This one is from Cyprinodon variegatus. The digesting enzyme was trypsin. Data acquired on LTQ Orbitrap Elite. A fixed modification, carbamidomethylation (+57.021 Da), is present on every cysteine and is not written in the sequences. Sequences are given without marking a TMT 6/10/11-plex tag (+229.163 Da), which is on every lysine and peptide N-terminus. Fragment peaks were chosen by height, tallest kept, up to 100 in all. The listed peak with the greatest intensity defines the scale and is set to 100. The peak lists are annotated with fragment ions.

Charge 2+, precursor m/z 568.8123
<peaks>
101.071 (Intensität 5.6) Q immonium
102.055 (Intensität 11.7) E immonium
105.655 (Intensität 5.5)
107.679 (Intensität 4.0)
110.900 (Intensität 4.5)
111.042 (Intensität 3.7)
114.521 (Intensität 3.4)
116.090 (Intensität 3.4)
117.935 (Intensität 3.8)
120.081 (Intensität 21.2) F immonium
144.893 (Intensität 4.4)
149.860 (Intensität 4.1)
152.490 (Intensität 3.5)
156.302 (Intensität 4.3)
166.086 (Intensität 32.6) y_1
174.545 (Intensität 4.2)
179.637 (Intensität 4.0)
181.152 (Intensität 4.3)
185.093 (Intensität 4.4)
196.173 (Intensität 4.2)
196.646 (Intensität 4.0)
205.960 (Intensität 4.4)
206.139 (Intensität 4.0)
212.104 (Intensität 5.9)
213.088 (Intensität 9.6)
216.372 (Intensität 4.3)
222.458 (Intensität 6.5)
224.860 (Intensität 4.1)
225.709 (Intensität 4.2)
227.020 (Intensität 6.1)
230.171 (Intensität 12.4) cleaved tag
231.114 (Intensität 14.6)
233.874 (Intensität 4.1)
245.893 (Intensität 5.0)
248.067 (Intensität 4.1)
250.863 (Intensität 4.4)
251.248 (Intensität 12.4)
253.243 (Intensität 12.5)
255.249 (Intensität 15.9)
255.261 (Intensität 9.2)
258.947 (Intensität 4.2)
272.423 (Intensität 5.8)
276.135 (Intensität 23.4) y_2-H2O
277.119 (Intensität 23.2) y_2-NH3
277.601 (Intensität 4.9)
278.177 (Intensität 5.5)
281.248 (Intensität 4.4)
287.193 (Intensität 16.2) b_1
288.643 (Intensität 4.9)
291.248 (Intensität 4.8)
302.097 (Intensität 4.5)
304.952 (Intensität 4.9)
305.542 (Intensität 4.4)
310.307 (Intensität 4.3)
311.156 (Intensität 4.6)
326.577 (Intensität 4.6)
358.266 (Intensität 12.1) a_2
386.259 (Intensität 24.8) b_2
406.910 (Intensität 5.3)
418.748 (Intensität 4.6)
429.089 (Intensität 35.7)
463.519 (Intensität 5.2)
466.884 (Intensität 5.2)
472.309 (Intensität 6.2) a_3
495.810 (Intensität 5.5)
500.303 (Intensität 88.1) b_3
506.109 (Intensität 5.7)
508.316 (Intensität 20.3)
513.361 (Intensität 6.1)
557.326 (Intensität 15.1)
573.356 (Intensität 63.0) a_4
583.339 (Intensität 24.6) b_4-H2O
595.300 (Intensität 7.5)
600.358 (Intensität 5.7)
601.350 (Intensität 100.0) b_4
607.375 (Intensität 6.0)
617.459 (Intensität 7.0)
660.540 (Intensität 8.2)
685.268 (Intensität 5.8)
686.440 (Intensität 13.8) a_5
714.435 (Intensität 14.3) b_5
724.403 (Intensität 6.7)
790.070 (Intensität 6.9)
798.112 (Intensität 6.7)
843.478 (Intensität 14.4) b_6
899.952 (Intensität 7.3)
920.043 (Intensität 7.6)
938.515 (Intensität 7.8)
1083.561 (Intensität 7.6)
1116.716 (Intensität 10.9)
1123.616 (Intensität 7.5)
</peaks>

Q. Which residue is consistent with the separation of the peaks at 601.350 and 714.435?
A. The residue matching the gap of 113.085 is leucine or isoleucine (L/I), residue mass 113.084.

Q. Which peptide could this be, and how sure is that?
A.
1) GVNTIEQF (very high)

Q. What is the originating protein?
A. Uricase (A0A3Q2CAG1), residues 60 to 67 (not unique: other genes encoding it, 2).

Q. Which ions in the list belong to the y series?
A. y1.

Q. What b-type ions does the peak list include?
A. b1, b2, b3, b4, b5 and b6.

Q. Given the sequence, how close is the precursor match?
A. Calculated m/z: 568.8111; error: +2.1 ppm.